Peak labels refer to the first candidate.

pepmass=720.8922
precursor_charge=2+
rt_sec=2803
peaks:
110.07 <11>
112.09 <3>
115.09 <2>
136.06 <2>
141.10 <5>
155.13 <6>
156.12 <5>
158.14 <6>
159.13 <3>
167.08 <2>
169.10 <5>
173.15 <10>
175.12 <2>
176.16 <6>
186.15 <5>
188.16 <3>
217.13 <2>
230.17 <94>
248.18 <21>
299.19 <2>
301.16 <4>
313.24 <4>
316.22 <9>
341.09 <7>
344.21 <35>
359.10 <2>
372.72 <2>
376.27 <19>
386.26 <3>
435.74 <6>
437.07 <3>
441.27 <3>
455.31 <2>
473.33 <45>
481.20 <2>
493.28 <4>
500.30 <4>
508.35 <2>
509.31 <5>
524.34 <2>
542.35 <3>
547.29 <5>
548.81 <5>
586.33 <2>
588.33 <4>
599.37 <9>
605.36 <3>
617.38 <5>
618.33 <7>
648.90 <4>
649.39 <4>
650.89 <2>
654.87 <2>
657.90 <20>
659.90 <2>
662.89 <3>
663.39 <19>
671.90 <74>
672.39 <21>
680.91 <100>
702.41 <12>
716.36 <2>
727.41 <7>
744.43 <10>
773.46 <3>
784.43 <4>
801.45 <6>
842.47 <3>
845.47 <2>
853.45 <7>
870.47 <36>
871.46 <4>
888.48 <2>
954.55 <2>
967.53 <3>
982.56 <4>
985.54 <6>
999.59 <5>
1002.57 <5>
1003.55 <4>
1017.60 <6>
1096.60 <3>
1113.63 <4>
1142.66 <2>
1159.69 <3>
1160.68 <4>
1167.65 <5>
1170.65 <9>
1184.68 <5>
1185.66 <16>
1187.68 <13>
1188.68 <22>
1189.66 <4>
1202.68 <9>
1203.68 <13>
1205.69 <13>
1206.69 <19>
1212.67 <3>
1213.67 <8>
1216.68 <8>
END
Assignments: [(376.27, "y1"), (473.33, "y2"), (853.45, "y5"), (344.21, "b1"), (441.27, "b2"), (588.33, "b3"), (744.43, "b4"), (372.72, "b4²⁺"), (801.45, "b5"), (455.31, "y2-H2O"), (542.35, "y3-H3PO4"), (599.37, "y4-H3PO4"), (999.59, "y7-H3PO4"), (500.30, "y7-H3PO4²⁺"), (727.41, "b4-NH3"), (784.43, "b5-NH3"), (870.47, "b6-H3PO4"), (435.74, "b6-H3PO4²⁺"), (967.53, "b7-H3PO4"), (316.22, "a1"), (773.46, "a5"), (671.90, "precursor-H3PO4²⁺"), (112.09, "Imm-R-NH3"), (230.17, "whole tag")]
Leading candidate: [+229.1629]-NPFRGS[+79.9663]PK[+229.1629]
Confidence in the match: secure, 99%
Mods: a TMT 6/10/11-plex tag on the N-terminus, phosphorylation on S6 and a TMT 6/10/11-plex tag on K8
Theoretical neutral mass: 1439.7692 Da
Mass error: +0.5 ppm
Intensity explained: 42%
Bonds covered: 7 of 7
Measured neutral mass: 1439.770 Da
Residues whose order the peaks leave open: none

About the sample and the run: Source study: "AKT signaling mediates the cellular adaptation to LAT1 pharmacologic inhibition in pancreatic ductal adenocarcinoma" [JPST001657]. Sample: Homo sapiens. The proteins were cleaved with trypsin. The data come from Q Exactive.